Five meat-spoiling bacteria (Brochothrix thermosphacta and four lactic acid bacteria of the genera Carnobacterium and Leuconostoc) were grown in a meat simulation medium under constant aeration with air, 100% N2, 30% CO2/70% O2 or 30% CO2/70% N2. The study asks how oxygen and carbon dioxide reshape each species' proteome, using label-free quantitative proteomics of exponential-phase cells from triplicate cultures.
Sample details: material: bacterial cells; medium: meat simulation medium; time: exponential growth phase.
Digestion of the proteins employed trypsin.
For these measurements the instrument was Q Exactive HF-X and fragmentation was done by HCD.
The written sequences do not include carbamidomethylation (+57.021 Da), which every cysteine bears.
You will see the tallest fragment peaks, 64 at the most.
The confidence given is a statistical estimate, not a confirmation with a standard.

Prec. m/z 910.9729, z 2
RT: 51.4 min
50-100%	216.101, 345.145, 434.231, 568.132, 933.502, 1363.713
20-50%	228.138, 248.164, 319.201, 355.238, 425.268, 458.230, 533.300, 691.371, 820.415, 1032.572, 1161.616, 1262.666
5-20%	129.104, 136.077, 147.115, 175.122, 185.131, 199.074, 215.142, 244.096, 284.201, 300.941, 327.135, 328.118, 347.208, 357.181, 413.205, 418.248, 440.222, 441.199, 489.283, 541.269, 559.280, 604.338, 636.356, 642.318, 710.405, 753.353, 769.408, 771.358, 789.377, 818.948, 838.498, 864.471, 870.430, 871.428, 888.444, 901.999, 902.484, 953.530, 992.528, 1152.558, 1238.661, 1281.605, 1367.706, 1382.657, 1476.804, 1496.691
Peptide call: TNELTTEVIESAVN(deam)ATK, 99%
Modified residues: deamidation on N14
Molecular formula: C76H129N19O32
Monoisotopic mass: 1819.9051 Da
Bonds covered: 15 of 16
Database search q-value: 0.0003
Organism: Carnobacterium maltaromaticum
Order not fixed by the main ion series: T1-N2
Fragment annotation: 345.145 is b3+, 216.101 is b2+, 434.231 is y4+, 933.502 is y9+, 1363.713 is y13+, 1032.572 is y10+, 1262.666 is y12+, 820.415 is y8+, 691.371 is y7+, 1161.616 is y11+, 458.230 is b4+, 319.201 is y3+, 248.164 is y2+, 533.300 is y5+, 1476.804 is y14+, 604.338 is y6+, 328.118 is b3-NH3+, 244.096 is internal NE, 357.181 is internal NEL, 559.280 is b5+, 441.199 is b4-NH3+, 789.377 is b7+, 541.269 is b5-H2O+, 147.115 is y1+, 771.358 is b7-H2O+, 888.444 is b8+, 199.074 is b2-NH3+, 440.222 is b4-H2O+, 129.104 is y1-H2O+, 215.142 is internal LT, 327.135 is b3-H2O+, 870.430 is b8-H2O+, 642.318 is b6-H2O+